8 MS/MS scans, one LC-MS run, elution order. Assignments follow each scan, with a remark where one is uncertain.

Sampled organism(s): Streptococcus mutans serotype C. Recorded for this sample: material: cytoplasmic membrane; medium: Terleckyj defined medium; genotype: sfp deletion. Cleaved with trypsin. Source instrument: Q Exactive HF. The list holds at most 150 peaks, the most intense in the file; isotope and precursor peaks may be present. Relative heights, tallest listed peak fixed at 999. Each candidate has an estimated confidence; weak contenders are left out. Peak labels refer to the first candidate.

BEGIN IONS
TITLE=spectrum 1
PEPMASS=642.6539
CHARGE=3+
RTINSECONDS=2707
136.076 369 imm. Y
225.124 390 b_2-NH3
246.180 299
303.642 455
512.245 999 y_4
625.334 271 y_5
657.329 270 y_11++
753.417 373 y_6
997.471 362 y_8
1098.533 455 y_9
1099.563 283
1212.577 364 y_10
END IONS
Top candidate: LQEELTNTEN(+0.98)KISYSR
ID confidence: 0.80
Could also be: LQEELTN(+0.98)TENKISYSR - 0.10
Too few site-determining ions to place the modification firmly.
Organism: Streptococcus mutans

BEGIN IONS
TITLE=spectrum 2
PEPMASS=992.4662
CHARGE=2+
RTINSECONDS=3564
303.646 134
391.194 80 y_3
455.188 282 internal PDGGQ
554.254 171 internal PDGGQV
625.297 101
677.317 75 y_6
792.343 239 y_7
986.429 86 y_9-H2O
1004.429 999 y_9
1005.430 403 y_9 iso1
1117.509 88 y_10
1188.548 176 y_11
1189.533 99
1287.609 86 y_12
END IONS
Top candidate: EIPDGGQVAIPN(+0.98)DATNESR
ID confidence: 0.90
Modifications: deamidation on N12 | Calculated monoisotopic mass: 1982.9181 Da | Bond coverage: 7 of 18 | Organism: Streptococcus mutans

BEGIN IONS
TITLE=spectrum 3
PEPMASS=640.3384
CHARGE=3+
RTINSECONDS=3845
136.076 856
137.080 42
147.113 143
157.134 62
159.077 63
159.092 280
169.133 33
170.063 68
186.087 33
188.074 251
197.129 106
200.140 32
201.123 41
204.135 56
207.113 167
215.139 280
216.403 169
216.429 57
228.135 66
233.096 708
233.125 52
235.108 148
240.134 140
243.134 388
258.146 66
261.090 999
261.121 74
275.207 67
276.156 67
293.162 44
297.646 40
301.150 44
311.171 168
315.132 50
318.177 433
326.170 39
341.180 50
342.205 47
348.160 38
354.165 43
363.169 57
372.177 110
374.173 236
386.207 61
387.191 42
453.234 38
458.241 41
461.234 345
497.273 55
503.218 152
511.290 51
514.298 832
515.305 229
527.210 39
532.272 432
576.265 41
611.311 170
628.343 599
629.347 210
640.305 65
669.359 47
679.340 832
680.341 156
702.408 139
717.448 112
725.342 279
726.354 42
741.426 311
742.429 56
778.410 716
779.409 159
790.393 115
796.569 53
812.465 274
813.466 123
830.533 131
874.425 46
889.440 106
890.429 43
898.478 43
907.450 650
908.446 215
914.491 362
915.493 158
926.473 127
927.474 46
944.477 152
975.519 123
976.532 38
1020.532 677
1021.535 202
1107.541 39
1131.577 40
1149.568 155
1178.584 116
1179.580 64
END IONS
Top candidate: not identified

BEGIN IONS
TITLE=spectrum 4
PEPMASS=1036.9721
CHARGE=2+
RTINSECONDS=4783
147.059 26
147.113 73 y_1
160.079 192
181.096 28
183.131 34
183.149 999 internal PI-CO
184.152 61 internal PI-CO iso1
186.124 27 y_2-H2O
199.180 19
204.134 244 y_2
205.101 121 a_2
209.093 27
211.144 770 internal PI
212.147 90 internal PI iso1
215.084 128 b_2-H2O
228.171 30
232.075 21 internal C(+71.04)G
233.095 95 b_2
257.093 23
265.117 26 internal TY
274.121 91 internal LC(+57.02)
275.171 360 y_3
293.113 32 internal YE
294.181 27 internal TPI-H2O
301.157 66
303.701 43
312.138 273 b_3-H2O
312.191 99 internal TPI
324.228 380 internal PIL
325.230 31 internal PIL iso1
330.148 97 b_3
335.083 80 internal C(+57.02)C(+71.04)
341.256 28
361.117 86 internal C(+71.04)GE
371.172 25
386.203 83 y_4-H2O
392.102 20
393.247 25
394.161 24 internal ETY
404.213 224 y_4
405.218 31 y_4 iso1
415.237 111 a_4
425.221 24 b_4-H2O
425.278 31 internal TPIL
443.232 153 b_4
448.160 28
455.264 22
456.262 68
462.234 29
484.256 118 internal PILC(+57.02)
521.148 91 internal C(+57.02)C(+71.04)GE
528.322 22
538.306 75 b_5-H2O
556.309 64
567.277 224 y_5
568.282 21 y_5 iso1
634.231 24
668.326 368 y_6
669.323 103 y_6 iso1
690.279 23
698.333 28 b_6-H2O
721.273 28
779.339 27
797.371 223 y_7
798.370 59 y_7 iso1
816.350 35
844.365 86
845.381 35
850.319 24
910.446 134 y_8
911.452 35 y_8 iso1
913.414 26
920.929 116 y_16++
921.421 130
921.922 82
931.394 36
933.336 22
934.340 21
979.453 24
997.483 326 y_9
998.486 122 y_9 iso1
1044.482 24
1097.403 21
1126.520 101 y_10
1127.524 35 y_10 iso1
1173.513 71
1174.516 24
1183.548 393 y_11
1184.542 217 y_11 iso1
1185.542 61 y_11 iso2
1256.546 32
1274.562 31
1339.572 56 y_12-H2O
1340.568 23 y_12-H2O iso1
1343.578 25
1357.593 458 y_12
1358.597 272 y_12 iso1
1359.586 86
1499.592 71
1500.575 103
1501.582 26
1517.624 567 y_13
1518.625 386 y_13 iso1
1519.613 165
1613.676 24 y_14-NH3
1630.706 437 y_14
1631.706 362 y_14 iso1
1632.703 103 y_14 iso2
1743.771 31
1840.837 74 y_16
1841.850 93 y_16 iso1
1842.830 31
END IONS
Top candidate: MTPILC(+57.02)C(+71.04)GESLETYEAGK
ID confidence: 0.90
Modifications: carbamidomethylation on C6 and propionamide on C7 | Calculated monoisotopic mass: 2071.9265 Da | Bond coverage: 16 of 17 | Organism: Streptococcus mutans

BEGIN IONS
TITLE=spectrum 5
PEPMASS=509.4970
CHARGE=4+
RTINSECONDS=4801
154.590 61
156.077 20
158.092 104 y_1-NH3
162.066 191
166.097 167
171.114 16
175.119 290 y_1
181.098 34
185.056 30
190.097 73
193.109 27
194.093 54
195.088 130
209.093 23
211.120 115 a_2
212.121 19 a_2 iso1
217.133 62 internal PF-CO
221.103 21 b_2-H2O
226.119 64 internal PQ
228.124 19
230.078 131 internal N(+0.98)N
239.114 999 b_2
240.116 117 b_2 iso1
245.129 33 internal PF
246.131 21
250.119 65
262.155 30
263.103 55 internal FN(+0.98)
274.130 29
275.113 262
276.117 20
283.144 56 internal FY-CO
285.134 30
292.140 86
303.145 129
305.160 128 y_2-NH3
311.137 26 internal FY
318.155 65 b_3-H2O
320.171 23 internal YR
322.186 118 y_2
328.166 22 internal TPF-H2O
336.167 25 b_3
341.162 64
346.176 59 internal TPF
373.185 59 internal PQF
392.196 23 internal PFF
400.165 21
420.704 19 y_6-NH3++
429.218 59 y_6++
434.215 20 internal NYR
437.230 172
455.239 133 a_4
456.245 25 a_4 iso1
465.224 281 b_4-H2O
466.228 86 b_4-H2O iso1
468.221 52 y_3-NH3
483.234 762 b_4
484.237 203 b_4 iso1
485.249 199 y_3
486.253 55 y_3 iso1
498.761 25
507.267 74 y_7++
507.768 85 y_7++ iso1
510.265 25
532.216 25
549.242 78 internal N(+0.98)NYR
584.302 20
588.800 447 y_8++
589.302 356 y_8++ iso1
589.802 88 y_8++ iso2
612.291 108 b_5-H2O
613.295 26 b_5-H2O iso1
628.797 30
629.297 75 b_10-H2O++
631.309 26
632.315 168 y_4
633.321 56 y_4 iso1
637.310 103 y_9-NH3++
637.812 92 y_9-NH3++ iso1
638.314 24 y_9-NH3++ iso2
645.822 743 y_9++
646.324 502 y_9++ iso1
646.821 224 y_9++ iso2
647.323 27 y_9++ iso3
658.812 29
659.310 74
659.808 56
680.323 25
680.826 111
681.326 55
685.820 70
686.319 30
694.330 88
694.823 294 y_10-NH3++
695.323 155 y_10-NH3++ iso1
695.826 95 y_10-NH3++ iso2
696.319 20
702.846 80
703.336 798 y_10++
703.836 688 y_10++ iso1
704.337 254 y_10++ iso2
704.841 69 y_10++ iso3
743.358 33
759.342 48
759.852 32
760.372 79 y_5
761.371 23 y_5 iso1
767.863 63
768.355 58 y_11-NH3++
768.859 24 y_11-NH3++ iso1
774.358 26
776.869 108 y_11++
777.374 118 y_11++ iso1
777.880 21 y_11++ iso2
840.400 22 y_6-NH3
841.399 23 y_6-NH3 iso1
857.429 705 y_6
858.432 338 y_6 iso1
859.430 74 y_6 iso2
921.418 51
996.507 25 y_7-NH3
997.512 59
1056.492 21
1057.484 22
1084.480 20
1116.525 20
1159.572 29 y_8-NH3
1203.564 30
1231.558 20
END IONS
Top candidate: HTPFFN(+0.98)NYRPQFYFR
ID confidence: 0.85
Modifications: deamidation on N6 | Calculated monoisotopic mass: 2033.9537 Da | Bond coverage: 13 of 14 | Organism: Streptococcus mutans

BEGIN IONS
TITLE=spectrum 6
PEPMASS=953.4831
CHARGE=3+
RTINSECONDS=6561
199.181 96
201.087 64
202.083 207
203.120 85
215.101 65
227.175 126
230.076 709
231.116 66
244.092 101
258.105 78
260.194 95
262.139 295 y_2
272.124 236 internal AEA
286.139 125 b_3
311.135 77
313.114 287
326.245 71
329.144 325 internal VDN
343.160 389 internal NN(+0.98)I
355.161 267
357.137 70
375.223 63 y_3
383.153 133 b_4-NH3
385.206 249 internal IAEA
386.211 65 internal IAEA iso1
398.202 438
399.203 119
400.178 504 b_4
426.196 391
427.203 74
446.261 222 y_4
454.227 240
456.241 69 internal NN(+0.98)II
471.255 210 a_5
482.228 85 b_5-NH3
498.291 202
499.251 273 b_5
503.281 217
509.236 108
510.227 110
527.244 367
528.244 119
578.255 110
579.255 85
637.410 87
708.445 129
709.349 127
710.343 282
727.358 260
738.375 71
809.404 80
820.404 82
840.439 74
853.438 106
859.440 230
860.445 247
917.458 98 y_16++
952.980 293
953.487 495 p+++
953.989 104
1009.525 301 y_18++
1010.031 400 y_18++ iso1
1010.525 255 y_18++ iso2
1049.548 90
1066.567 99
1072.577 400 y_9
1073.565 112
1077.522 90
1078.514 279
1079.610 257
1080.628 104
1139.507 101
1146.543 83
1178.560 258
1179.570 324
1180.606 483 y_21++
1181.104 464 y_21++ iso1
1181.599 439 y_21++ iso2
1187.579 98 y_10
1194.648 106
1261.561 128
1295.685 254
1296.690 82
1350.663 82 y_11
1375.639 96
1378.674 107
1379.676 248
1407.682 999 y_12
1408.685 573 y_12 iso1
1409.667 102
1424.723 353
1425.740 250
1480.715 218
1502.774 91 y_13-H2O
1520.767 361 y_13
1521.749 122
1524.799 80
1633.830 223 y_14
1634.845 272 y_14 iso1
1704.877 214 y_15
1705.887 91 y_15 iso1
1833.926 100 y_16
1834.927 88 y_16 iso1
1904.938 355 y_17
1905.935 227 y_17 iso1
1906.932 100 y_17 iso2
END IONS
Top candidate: AVDNVNN(+0.98)IIAEALIGYDVRDQQAIDK
ID confidence: 0.25
Could also be: AVDNVN(+0.98)NIIAEALIGYDVRDQQAIDK - 0.15
Too few site-determining ions to place the modification firmly.

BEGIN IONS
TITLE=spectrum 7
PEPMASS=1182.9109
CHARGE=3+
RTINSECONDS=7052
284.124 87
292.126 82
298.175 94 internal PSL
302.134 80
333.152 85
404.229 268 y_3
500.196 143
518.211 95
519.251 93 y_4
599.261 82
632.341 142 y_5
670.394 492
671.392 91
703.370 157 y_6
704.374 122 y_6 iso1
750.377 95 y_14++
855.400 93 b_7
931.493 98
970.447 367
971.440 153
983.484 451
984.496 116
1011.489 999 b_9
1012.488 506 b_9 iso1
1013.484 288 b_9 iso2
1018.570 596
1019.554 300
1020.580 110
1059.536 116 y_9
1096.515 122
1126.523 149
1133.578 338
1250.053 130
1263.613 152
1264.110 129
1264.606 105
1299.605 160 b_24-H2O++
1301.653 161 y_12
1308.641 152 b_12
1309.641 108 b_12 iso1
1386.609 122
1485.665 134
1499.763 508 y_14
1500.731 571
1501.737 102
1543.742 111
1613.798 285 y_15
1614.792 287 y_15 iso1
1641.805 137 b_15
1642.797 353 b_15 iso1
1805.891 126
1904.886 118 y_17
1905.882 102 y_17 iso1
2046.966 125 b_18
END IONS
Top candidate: RTYTEGFGVPSLYAVYQNPTGNAENIALDWAK picked at isotope +1
ID confidence: 0.15
Could also be: RTYTEGFGVPSLYAVYQ(+0.98)NPTGNAENIALDWAK - 0.10

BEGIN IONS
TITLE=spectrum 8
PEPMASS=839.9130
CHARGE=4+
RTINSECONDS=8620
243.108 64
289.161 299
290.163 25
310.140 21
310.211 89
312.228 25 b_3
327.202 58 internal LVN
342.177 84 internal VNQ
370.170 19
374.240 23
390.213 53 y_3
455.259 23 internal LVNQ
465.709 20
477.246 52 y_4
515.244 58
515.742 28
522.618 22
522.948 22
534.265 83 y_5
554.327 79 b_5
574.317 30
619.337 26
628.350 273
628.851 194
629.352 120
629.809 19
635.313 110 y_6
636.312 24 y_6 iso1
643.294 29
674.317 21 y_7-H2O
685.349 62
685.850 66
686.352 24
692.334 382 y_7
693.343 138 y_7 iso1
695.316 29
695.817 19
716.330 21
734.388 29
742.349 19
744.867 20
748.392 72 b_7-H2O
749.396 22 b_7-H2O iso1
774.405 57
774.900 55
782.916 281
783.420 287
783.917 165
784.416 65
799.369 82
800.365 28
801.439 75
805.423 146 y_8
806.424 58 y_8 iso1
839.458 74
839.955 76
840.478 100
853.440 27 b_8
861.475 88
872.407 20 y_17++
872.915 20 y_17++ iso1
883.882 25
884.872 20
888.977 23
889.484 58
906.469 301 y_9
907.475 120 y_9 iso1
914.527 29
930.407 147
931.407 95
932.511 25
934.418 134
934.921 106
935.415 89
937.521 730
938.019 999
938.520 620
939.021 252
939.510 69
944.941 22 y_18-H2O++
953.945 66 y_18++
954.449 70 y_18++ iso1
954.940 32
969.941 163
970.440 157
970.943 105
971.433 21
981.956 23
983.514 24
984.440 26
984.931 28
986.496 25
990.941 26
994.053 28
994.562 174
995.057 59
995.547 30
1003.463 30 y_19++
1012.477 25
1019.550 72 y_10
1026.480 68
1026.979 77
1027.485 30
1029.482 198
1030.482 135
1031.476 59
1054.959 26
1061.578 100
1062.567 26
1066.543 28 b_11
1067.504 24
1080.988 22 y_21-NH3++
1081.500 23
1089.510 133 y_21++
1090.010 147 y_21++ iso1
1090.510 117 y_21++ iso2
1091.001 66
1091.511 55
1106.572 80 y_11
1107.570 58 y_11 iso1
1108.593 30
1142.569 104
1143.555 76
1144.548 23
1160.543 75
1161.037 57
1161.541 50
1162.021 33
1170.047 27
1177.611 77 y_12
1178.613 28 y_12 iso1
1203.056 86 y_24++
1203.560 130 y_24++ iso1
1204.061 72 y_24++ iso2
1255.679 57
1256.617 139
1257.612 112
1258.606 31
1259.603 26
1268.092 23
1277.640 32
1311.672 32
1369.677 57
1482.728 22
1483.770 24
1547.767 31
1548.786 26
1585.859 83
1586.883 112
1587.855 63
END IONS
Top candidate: VLVNQPDSVGGIGDVYTDALQASLTLGTGSWGK with a calcium ion in place of two protons (+37.947 Da); the site is not settled
ID confidence: 0.90
Organism: Streptococcus mutans